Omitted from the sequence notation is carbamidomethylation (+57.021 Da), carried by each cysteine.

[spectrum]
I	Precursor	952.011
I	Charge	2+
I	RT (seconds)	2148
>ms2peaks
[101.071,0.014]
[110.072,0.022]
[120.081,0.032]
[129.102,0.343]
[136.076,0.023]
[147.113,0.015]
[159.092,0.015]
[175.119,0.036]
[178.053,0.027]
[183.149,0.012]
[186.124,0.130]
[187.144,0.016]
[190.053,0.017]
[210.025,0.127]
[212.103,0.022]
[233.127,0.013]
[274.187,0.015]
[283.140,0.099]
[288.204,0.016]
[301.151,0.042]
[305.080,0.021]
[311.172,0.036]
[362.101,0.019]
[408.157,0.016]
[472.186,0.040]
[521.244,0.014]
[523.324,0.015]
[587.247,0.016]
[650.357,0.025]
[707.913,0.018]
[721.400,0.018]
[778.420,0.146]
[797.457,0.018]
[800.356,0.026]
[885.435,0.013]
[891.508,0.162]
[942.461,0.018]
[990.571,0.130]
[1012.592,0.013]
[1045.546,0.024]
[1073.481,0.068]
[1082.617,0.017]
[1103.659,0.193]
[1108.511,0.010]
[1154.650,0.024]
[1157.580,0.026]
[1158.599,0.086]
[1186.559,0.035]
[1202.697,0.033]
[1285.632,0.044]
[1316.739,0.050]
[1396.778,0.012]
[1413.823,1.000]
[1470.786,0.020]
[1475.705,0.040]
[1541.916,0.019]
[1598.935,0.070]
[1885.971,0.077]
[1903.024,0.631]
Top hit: (+42.01)-M(+15.99)DGKPNVLVLGATGFIGR
Est. probability: 99%
Elemental formula: C84H139N23O25S
Theoretical neutral mass: 1902.0033 Da
Backbone bonds with an ion: 12 of 17
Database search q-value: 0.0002
From protein: NAD-dependent epimerase/dehydratase domain-containing protein (ACA1_208450, L8GYD3)
Protein positions: 1-18
Taxon: Acanthamoeba castellanii
Neutral mass: 1902.007 Da
Residues whose order the peaks leave open: N6-V7, T13-G17
Peaks accounted for: y14 1413.82 | y11 1103.66 | y9 891.51 | y8 778.42 | internal GK 186.12 | y10 990.57 | y16 1598.94 | internal DGK 301.15 | b4-H2O 472.19 | internal PNV 311.17 | y1 175.12 | imm F 120.08 | b7 800.36 | y6 650.36 | internal PN 212.10 | b2 305.08 | b3 362.10 | y15 1541.92 | y7 721.40 | b1 190.05 | b5 587.25 | internal PNVLV 523.32

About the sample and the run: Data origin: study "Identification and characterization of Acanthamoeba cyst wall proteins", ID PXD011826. Sample origin: Acanthamoeba castellanii str. Neff. The sample: strain: Neff; material: purified mature cyst walls. The peptides come from proteins digested with trypsin.